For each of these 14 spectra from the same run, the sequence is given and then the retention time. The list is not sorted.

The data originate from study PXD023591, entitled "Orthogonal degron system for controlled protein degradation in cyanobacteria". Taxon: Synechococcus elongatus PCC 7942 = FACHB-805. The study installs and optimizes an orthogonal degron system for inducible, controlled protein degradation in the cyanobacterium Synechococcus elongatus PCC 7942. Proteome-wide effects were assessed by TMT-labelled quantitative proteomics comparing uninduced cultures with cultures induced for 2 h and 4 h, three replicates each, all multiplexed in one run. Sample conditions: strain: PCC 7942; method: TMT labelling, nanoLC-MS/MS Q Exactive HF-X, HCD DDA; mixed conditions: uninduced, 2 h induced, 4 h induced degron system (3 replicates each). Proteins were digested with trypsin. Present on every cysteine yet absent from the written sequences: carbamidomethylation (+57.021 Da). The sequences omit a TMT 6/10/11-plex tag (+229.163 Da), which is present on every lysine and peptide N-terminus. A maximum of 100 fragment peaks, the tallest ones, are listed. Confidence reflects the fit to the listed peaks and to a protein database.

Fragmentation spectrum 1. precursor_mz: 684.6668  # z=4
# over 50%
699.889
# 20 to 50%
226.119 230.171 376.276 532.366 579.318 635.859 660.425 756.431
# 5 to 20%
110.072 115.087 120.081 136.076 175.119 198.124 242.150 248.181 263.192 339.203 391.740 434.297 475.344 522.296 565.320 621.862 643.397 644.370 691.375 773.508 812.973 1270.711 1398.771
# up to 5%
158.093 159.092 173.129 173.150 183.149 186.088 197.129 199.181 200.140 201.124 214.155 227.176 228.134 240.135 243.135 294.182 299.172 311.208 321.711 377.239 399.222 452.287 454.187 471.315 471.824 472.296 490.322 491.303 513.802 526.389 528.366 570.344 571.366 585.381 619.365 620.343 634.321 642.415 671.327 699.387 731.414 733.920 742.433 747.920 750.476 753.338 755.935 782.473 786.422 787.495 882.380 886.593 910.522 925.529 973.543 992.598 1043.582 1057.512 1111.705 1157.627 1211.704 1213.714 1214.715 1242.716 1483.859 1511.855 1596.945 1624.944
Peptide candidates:
1. IRAPDFNNLQILPQLLQGVK (almost certain)
Peak identities: b10++ at 699.889, y3 at 532.366, b8++ at 579.318, y1 at 376.276, b11++ at 756.431, int(PQ) at 226.119, tag ion at 230.171, b9++ at 635.859, y4 at 660.425, b12++ at 812.973, int(LPQ) at 339.203, y5 at 773.508, y4-NH3 at 643.397, y2 at 475.344, immonium F at 120.081, int(PQ-CO) at 198.124, b10 at 1398.771, int(LQ) at 242.150, b5++ at 391.740, b7++ at 522.296, b10-NH3++ at 691.375, b9 at 1270.711, y6 at 886.593, b5 at 782.473, y8 at 1111.705, b8 at 1157.627, b12 at 1624.944, y4-H2O at 642.415, a12 at 1596.945, a9 at 1242.716, b14++ at 925.529, a11 at 1483.859, b11 at 1511.855, int(QILP) at 452.287, int(IL-CO) at 199.181, int(NL-CO) at 200.140, b11-NH3++ at 747.920, int(NL) at 228.134, int(LQ-CO) at 214.155, int(QG-CO) at 158.093, b7 at 1043.582, int(QG) at 186.088, int(IL) at 227.176, int(LQG) at 299.172
RT (min): 92.3

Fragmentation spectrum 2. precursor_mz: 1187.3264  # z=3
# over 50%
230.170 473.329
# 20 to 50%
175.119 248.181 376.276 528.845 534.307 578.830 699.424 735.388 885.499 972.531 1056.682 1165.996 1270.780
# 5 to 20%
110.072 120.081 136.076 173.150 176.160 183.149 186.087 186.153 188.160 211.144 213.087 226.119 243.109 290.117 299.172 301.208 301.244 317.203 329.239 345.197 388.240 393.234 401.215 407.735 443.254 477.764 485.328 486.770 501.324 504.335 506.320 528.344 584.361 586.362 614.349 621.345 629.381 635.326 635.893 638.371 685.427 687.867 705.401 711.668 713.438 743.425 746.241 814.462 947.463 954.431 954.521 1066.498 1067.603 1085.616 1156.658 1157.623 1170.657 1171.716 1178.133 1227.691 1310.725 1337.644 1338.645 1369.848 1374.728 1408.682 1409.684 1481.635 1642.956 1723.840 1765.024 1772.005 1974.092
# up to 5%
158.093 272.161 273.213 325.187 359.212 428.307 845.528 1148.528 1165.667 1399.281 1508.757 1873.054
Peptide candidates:
1. SALQNAASIAAM[+15.9949]VLTTECIVVDKPEPK (almost certain)
Peak identities: tag ion at 230.170, y2 at 473.329, y5++ at 528.845, y4 at 699.424, y5 at 1056.682, y1 at 376.276, b8 at 972.531, p-CH4SO+++ at 1165.996, b7 at 885.499, y7 at 1270.780, b10 at 1156.658, y6 at 1171.716, b6 at 814.462, b11 at 1227.691, b9 at 1085.616, b4 at 629.381, b3 at 501.324, y8 at 1369.848, b5 at 743.425, b8-H2O at 954.521, b2 at 388.240, b9-H2O at 1067.603, b12 at 1374.728, b1 at 317.203, y10 at 1642.956, y13 at 1974.092, y11 at 1772.005, y3-H2O at 584.361, b12-CH4SO at 1310.725, int(QN) at 243.109, y8++ at 685.427, int(AAM[+15.9949]) at 290.117, y7++ at 635.893, y6++ at 586.362, int(NA) at 186.087, int(ASI) at 272.161, y12 at 1873.054, int(NA-CO) at 158.093
RT (min): 94.8

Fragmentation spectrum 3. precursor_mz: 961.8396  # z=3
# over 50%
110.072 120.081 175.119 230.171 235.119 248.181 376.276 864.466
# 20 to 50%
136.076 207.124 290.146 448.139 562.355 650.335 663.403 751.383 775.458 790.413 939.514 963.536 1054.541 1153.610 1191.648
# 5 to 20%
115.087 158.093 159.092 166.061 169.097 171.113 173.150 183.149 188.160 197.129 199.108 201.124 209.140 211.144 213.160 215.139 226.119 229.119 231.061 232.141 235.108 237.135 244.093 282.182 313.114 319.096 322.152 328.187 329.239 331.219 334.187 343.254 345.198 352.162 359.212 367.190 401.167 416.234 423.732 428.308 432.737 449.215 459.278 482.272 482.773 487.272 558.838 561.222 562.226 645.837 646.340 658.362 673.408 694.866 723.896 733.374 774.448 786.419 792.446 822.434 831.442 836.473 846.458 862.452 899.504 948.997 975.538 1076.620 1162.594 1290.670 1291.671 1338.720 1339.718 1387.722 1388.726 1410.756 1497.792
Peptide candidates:
1. EGAYTLVLDFASPHVDFETWK (almost certain)
Peak identities: tag ion at 230.171, immonium F at 120.081, immonium H at 110.072, b6 at 864.466, int(PH) at 235.119, y1 at 376.276, y6 at 1054.541, b5 at 751.383, immonium Y at 136.076, b7 at 963.536, b9 at 1191.648, y3 at 663.403, b4 at 650.335, y5 at 939.514, y7 at 1153.610, int(PH-CO) at 207.124, y2 at 562.355, b3 at 487.272, y4 at 792.446, b5-H2O at 733.374, y9 13C at 1388.726, y9 at 1387.722, b8 at 1076.620, b1 at 359.212, y8 13C at 1291.671, int(LD) at 229.119, y8 at 1290.670, b2 at 416.234, int(HV) at 237.135, int(PHVD) at 449.215, int(HV-CO) at 209.140, int(LD-CO) at 201.124, int(TL) at 215.139, int(VLD) at 328.187, int(AY) at 235.108, int(HVD) at 352.162, b6-H2O at 846.458, a1 at 331.219, int(SPH) at 322.152, int(PHV) at 334.187, b10 13C at 1339.718, immonium W at 159.092, b10 at 1338.720, int(TL-H2O) at 197.129, int(LV) at 213.160, y8++ at 645.837, a6 at 836.473, a3 at 459.278
RT (min): 96.0

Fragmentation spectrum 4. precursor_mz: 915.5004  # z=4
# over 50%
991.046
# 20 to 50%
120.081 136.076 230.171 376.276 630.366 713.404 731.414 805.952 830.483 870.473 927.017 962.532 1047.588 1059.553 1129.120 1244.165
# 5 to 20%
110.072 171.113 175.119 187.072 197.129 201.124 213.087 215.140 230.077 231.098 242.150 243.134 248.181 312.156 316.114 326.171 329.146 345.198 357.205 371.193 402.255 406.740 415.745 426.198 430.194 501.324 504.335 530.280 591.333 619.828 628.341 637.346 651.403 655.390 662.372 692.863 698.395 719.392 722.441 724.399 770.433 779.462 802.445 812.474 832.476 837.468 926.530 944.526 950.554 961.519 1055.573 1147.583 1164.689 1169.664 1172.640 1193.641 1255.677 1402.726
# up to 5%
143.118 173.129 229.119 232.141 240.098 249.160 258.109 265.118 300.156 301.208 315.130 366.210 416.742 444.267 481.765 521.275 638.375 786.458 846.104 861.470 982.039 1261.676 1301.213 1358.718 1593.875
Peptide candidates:
1. ATVETVNDLTEYLGALEATEQTILRPQIQGR (highly likely)
Peak identities: y18++ at 991.046, b8 at 1059.553, b5 at 731.414, b4 at 630.366, b6 at 830.483, immonium Y at 136.076, tag ion at 230.171, y19++ at 1047.588, y20++ at 1129.120, y17++ at 962.532, y14++ at 805.952, y15++ at 870.473, b5-H2O at 713.404, y16++ at 927.017, y22++ at 1244.165, y6 at 698.395, y1 at 175.119, b3 at 501.324, b7 at 944.526, y21++ at 1193.641, int(ND) at 230.077, int(ET) at 231.098, int(QI) at 242.150, b9 at 1172.640, int(TV) at 201.124, y11++ at 655.390, b6-H2O at 812.474, int(LT-H2O) at 197.129, int(LE) at 243.134, int(VND) at 329.146, y8-NH3 at 950.554, int(ET-H2O) at 213.087, b11 at 1402.726, y13++ at 770.433, b2 at 402.255, int(LT) at 215.140, int(LG) at 171.113, int(TVND) at 430.194, y7-NH3 at 837.468, b10-H2O at 1255.677, y10-NH3 at 1164.689, int(GALE) at 371.193, int(EQ) at 258.109, int(TV-CO) at 173.129, y18-H2O++ at 982.039, int(VE) at 229.119, b1 at 301.208, y15-H2O++ at 861.470, int(EQ-H2O) at 240.098, y14-NH3 at 1593.875, y2 at 232.141, int(LG-CO) at 143.118
RT (min): 109.0

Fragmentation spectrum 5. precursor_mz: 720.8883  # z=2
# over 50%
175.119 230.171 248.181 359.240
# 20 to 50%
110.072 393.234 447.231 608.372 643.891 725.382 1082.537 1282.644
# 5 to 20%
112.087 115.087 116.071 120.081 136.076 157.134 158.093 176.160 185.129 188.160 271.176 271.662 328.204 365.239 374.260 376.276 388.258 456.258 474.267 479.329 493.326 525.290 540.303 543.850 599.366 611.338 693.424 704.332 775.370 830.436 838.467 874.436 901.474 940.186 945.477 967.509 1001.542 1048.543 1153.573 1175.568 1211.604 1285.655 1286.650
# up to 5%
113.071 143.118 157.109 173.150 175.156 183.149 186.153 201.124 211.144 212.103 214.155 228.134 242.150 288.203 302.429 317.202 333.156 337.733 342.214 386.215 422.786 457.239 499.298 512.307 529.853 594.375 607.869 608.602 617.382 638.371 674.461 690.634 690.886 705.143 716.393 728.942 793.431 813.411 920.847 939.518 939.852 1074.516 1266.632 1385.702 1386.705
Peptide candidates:
1. YFANLEDAIR (almost certain)
Peak identities: tag ion at 230.171, y1 at 175.119, y3 at 359.240, b7 at 1082.537, b4 at 725.382, b1 at 393.234, y9 at 1048.543, y1-NH3 at 158.093, immonium F at 120.081, immonium Y at 136.076, b3 at 611.338, a1 at 365.239, b2 at 540.303, y4 at 474.267, y8 at 901.474, b8 at 1153.573, b5 at 838.467, immonium R-NH3 at 112.087, y2-NH3 at 271.176, b6 at 967.509, y7 at 830.436, y4-H2O at 456.258, a6 at 939.518, y2 at 288.203, y7-NH3 at 813.411, y1-H2O at 157.109, y3-NH3 at 342.214, a2 at 512.307, y4-NH3 at 457.239, int(FAN) at 333.156, y6 at 716.393
RT (min): 68.6

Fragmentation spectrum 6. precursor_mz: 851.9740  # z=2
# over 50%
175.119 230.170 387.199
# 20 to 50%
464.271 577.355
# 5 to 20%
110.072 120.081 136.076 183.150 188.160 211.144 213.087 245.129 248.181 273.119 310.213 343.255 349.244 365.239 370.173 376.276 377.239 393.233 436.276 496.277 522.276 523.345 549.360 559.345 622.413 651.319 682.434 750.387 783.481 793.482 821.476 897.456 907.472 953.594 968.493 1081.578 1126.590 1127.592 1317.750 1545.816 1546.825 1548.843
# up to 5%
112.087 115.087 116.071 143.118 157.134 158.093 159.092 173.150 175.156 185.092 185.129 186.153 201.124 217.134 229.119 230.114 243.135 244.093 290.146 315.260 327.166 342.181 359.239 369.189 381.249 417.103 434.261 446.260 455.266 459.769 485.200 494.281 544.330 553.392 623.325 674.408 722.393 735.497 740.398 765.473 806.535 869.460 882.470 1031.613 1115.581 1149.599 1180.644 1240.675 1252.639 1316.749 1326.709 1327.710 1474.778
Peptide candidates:
1. FSLPFPLVADPDR (almost certain)
Peak identities: y3 at 387.199, tag ion at 230.170, y1 at 175.119, b2 at 464.271, b3 at 577.355, b1 at 377.239, a3 at 549.360, b5 at 821.476, y10 13C at 1127.592, y10 at 1126.590, y3-NH3 at 370.173, immonium F at 120.081, int(LP) at 211.144, a1 at 349.244, int(PLVAD) at 496.277, a2 at 436.276, int(LP-CO) at 183.150, y2-NH3 at 273.119, int(PF) at 245.129, int(DP) at 213.087, int(PLV) at 310.213, a5 at 793.482, b3-H2O at 559.345, y1-NH3 at 158.093, y8 at 882.470, b2-H2O at 446.260, int(PF-CO) at 217.134, immonium R-NH3 at 112.087, b7 at 1031.613, int(DP-CO) at 185.092, b10 at 1316.749, int(LPFP) at 455.266, b4 at 674.408, int(SL) at 201.124, y4-NH3 at 485.200, y3-H2O at 369.189, y12 at 1326.709, int(PLVA) at 381.249, int(PFP) at 342.181, y2 at 290.146
Likely interfering peptide: LPLETLGLEGDYDILANVHGGGLTGQADAIR [z=4] - y3 at 359.239, b3 at 553.392, b4 at 682.434, b5 at 783.481, b7 at 953.594, y12 at 1115.581, y13 at 1252.639
RT (min): 95.2

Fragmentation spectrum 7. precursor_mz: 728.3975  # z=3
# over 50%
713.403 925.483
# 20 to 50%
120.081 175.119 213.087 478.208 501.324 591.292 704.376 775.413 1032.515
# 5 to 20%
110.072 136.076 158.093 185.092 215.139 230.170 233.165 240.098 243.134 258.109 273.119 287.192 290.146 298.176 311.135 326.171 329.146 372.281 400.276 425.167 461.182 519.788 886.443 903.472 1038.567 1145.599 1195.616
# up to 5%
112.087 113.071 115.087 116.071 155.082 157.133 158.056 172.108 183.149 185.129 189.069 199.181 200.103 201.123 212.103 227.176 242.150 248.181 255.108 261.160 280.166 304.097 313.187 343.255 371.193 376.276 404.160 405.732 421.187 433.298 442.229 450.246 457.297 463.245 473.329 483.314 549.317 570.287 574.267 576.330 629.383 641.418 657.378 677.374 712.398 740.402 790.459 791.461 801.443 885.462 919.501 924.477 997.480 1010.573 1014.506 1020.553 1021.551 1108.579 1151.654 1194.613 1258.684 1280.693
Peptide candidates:
1. GITPDPDILEQALLGMDR (highly likely)
Peak identities: b7 at 925.483, b5 at 713.403, int(PD) at 213.087, y1 at 175.119, b3 at 501.324, y4 at 478.208, y9 at 1032.515, y5 at 591.292, y6 at 704.376, y7 at 775.413, b8 at 1038.567, tag ion at 230.170, y8 at 903.472, b2 at 400.276, y10 at 1145.599, y2-NH3 at 273.119, int(LE) at 243.134, int(EQ-H2O) at 240.098, a2 at 372.281, y1-NH3 at 158.093, int(PDPD) at 425.167, int(PDI) at 326.171, int(EQA-H2O) at 311.135, y8-NH3 at 886.443, int(PD-CO) at 185.092, int(IT) at 215.139, int(EQ) at 258.109, b1 at 287.192, y4-NH3 at 461.182, y2 at 290.146, int(EQA) at 329.146, y9-H2O at 1014.506, y3 at 421.187, int(QA) at 200.103, b3-H2O at 483.314, a3 at 473.329, int(QAL) at 313.187, immonium R-NH3 at 112.087, b9 at 1151.654, b10 at 1280.693, int(LEQ) at 371.193, int(LEQA) at 442.229, int(AL) at 185.129, int(IL) at 227.176, y5-NH3 at 574.267, int(IL-CO) at 199.181, y8-H2O at 885.462, a8 at 1010.573, y11 at 1258.684, int(GM) at 189.069, int(AL-CO) at 157.133, int(QA-CO) at 172.108, y3-NH3 at 404.160, int(GMD) at 304.097, b8-H2O at 1020.553
RT (min): 105.3

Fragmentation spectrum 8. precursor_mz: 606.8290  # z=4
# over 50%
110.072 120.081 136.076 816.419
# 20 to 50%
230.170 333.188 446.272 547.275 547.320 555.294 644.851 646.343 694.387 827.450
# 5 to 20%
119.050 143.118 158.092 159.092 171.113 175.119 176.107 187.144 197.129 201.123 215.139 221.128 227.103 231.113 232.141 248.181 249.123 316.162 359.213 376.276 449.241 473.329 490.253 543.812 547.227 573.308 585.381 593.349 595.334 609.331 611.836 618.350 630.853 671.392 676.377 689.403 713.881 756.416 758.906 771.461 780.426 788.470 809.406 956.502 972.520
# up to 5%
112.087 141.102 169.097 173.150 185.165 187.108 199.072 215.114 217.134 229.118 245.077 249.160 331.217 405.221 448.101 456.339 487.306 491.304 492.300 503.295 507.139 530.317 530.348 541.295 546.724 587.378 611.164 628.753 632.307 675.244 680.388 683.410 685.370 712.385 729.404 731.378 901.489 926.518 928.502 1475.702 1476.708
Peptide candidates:
1. EVDRPFLMAVEDVFTITGR (almost certain)
Peak identities: immonium F at 120.081, b12++ at 816.419, y6 at 694.387, b9++ at 644.851, tag ion at 230.170, y5 at 547.320, y4 at 446.272, b3-H2O at 555.294, y3 at 333.188, b8++ at 609.331, y1 at 175.119, b1 at 359.213, b11++ at 758.906, b7++ at 543.812, int(TI-CO) at 187.144, y6-H2O at 676.377, y3-NH3 at 316.162, int(AV-CO) at 143.118, int(FT-CO) at 221.128, int(VE-CO) at 201.123, y1-NH3 at 158.092, int(FT) at 249.123, int(FT-H2O) at 231.113, int(TI) at 215.139, int(AV) at 171.113, int(TI-H2O) at 197.129, b3 at 573.308, b6-NH3 at 956.502, y2 at 232.141, int(VE) at 229.118, a1 at 331.217, int(ED) at 245.077, y2-NH3 at 215.114, b5-NH3++ at 405.221, b4 at 729.404, b4-NH3 at 712.385, immonium R-NH3 at 112.087
RT (min): 103.5

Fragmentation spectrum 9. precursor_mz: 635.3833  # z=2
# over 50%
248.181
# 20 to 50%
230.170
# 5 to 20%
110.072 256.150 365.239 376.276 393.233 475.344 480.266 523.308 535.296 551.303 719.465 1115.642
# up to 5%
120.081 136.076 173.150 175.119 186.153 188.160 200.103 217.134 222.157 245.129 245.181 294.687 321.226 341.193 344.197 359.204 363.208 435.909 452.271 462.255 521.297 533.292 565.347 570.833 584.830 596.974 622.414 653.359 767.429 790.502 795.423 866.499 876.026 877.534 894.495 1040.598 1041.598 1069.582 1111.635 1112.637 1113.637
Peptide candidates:
1. YSAPFVK (almost certain)
Peak identities: tag ion at 230.170, y4 at 719.465, y1 at 376.276, b2 at 480.266, b3 at 551.303, b1 at 393.233, a1 at 365.239, y2 at 475.344, a3 at 523.308, y6 at 877.534, b5 at 795.423, y5 at 790.502, a2 at 452.271, immonium F at 120.081, y3 at 622.414, b6 at 894.495, a5 at 767.429, b3-H2O at 533.292, immonium Y at 136.076, a6 at 866.499, int(PFV) at 344.197, b2-H2O at 462.255
RT (min): 49.3

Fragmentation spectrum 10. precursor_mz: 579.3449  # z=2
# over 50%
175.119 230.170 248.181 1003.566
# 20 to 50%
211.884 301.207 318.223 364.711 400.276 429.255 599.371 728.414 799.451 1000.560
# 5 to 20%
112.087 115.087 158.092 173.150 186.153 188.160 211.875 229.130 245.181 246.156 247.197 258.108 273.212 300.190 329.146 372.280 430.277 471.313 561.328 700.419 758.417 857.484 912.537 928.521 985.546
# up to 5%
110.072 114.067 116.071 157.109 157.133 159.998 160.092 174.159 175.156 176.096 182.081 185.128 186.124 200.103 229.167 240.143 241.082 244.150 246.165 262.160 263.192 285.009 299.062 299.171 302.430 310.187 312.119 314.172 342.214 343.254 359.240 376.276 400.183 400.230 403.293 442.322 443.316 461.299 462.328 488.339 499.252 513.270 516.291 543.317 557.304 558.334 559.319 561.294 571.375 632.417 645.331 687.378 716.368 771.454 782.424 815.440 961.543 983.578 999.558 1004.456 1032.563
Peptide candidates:
1. AVAQEAIAR (almost certain)
Peak identities: tag ion at 230.170, y1 at 175.119, b6 at 799.451, b5 at 728.414, b1 at 301.207, b4 at 599.371, b2 at 400.276, b3 at 471.313, y7 at 758.417, y8 at 857.484, y4 at 430.277, a1 at 273.212, y2-NH3 at 229.130, y1-NH3 at 158.092, b7 at 912.537, a2 at 372.280, immonium R-NH3 at 112.087, y2 at 246.156, a5 at 700.419, int(AQE) at 329.146, y6 at 687.378, y3 at 359.240, int(AQEA) at 400.183, a4 at 571.375, a6 at 771.454, y3-NH3 at 342.214, y5 at 559.319, y1-H2O at 157.109, b8 at 983.578, a3 at 443.316, b6-NH3 at 782.424, int(EAI) at 314.172, int(VAQ) at 299.171
RT (min): 26.6

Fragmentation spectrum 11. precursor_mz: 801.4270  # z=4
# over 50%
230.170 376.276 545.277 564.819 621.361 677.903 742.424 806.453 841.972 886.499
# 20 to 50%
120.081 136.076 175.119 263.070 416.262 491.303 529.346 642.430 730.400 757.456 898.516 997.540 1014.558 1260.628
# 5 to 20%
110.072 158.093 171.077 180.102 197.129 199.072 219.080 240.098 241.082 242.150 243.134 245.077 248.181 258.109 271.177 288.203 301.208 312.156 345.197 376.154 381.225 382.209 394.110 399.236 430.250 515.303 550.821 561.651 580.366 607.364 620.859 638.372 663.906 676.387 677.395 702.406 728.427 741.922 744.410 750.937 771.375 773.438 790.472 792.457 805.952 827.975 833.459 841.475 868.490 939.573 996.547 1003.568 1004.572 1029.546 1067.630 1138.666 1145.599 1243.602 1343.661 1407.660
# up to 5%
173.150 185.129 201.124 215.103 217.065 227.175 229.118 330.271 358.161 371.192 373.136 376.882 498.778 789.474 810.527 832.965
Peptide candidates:
1. AEDPEKILEQALM[+15.9949]DMQEDLIQLR (almost certain)
Peak identities: b10++ at 806.453, b3 at 545.277, b11++ at 841.972, b7++ at 621.361, b6++ at 564.819, tag ion at 230.170, b9++ at 742.424, y7 at 886.499, b8++ at 677.903, y5 at 642.430, y8 at 1014.558, y3 at 416.262, y1 at 175.119, y6 at 757.456, y8-NH3 at 997.540, y4 at 529.346, y10 at 1260.628, b12++ at 898.516, int(M[+15.9949]D) at 263.070, y2 at 288.203, y9 at 1145.599, b14++ at 1029.546, y11-CH4SO at 1343.661, int(LM[+15.9949]D) at 376.154, int(EQ-H2O) at 240.098, int(EQ) at 258.109, b2 at 430.250, int(IQ) at 242.150, y1-NH3 at 158.093, int(LE) at 243.134, y8-H2O at 996.547, y3-NH3 at 399.236, y7-H2O at 868.490, b1 at 301.208, int(PEKILE) at 939.573, b11-NH3++ at 833.459, int(ED) at 245.077, y2-NH3 at 271.177, y10-NH3 at 1243.602, int(M[+15.9949]DM) at 394.110, b5 at 771.375, y11 at 1407.660, int(LEQ) at 371.192, b11-H2O++ at 832.965, int(PEKIL) at 810.527, int(DL-CO) at 201.124, int(QED) at 373.136, y8-H2O++ at 498.778, int(DL) at 229.118, int(AL) at 185.129, int(IL) at 227.175, int(EDL) at 358.161
RT (min): 120.9

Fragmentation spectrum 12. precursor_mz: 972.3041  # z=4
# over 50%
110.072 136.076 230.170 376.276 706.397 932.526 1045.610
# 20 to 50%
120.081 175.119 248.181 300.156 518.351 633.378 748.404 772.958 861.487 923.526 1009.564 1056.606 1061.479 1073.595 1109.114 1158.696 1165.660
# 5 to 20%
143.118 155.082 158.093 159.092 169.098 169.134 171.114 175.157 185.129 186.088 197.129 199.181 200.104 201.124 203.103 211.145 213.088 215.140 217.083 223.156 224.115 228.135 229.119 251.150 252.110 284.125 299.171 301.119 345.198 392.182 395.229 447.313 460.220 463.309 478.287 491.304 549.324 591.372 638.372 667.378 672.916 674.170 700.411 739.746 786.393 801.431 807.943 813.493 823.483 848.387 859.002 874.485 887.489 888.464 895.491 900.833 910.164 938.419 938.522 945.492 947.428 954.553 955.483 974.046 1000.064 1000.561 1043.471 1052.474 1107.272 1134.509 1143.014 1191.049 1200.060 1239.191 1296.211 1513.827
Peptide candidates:
1. TFLDPALKAETAETAQALFNHLIALDDAAK (highly likely)
Peak identities: tag ion at 230.170, immonium H at 110.072, b4 at 706.397, y1 at 376.276, y7 at 932.526, y8 at 1045.610, b17++ at 1109.114, immonium F at 120.081, b16++ at 1073.595, y3 at 518.351, b15++ at 1009.564, y5 at 748.404, y6 at 861.487, y4 at 633.378, b18++ at 1165.660, b10++ at 772.958, y9 at 1158.696, int(ALD) at 300.156, b13++ at 923.526, b8++ at 672.916, y2 at 447.313, b15-H2O++ at 1000.561, b21+++ at 910.164, b20++ at 1296.211, b19++ at 1239.191, b2 at 478.287, b3 at 591.372, int(AQ) at 200.104, int(DPA) at 284.125, int(PA) at 169.098, b11++ at 823.483, int(HL-CO) at 223.156, b12++ at 859.002, int(AL) at 185.129, int(NH) at 252.110, int(HL) at 251.150, b14++ at 974.046, int(LD-CO) at 201.124, int(NH-CO) at 224.115, b6 at 874.485, int(DP) at 213.088, int(LD) at 229.119
RT (min): 111.4

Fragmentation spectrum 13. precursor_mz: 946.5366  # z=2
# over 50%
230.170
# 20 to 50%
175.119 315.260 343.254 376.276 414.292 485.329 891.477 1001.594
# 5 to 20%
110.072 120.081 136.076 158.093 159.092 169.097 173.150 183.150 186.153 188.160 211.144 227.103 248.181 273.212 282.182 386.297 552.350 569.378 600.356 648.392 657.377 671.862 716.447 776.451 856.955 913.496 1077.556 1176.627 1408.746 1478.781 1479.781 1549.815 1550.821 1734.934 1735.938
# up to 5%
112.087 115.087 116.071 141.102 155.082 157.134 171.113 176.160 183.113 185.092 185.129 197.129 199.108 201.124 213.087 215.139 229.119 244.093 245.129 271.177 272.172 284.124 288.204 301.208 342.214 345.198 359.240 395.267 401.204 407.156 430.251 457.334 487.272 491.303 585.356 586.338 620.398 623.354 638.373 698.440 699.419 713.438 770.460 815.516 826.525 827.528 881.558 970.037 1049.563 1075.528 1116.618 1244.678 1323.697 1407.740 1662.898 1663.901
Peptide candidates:
1. LAAYQDWVFPIALR (almost certain)
Peak identities: tag ion at 230.170, y1 at 175.119, y8 at 1001.594, b6 at 891.477, b1 at 343.254, b2 at 414.292, b3 at 485.329, a1 at 315.260, immonium Y at 136.076, immonium F at 120.081, immonium W at 159.092, y13 13C at 1550.821, int(PIA) at 282.182, y5 at 569.378, int(PI-CO) at 183.150, int(PI) at 211.144, y13 at 1549.815, b4 at 648.392, b7 at 1077.556, b8 at 1176.627, y12 13C at 1479.781, y1-NH3 at 158.093, a2 at 386.297, y5-NH3 at 552.350, y6 at 716.447, y11 13C at 1408.746, y12 at 1478.781, b5 at 776.451, y6-NH3 at 699.419, y10 at 1244.678, y3-NH3 at 342.214, y11 at 1407.740, immonium R-NH3 at 112.087, y9 at 1116.618, y2 at 288.204, y7 at 815.516, b9 at 1323.697, int(QD) at 244.093, int(IA-CO) at 157.134, int(IA) at 185.129, a3 at 457.334, int(YQD) at 407.156, int(FP) at 245.129, a4 at 620.398, a7 at 1049.563, y2-NH3 at 271.177, y3 at 359.240, int(PIAL) at 395.267
RT (min): 98.4

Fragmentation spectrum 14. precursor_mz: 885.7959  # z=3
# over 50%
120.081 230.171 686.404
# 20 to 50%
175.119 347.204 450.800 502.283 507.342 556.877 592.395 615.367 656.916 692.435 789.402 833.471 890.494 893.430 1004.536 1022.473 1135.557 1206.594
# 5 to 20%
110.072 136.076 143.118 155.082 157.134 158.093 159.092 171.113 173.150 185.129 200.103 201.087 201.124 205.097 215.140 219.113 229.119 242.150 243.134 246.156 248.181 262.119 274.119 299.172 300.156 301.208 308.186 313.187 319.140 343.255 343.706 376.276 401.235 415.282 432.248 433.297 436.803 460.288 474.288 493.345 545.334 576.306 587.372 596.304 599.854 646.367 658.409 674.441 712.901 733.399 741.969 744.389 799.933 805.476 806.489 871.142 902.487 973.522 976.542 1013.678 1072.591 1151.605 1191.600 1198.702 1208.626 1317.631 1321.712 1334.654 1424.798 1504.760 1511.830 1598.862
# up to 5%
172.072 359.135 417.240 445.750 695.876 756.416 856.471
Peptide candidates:
1. GNTLAFGNFGLQALECSWITAR (almost certain)
Peak identities: immonium F at 120.081, b5 at 686.404, tag ion at 230.171, y1 at 175.119, b4 at 615.367, b8 at 1004.536, y8 at 1022.473, y10 at 1206.594, y9 at 1135.557, y3 at 347.204, y7 at 893.430, b3 at 502.283, b6 at 833.471, b7 at 890.494, b10 at 1208.626, int(GL-CO) at 143.118, y11 at 1334.654, int(FGN) at 319.140, y4 at 460.288, y6 at 733.399, int(GL) at 171.113, immonium W at 159.092, a4 at 587.372, y2 at 246.156, y5 at 646.367, int(QA) at 200.103, y1-NH3 at 158.093, b9 at 1151.605, y13 at 1504.760, a5 at 658.409, y11-NH3 at 1317.631, b10-NH3 at 1191.600, b11 at 1321.712, int(LQ) at 242.150, int(LA-CO) at 157.134, int(LA) at 185.129, int(SW) at 274.119, int(FG) at 205.097, a6 at 805.476, int(AF) at 219.113, a8 at 976.542, b2 at 401.235, a3 at 474.288, int(GLQ) at 299.172, int(LE) at 243.134, int(LQA) at 313.187, int(NF) at 262.119, int(TL) at 215.140, int(GN) at 172.072
RT (min): 102.2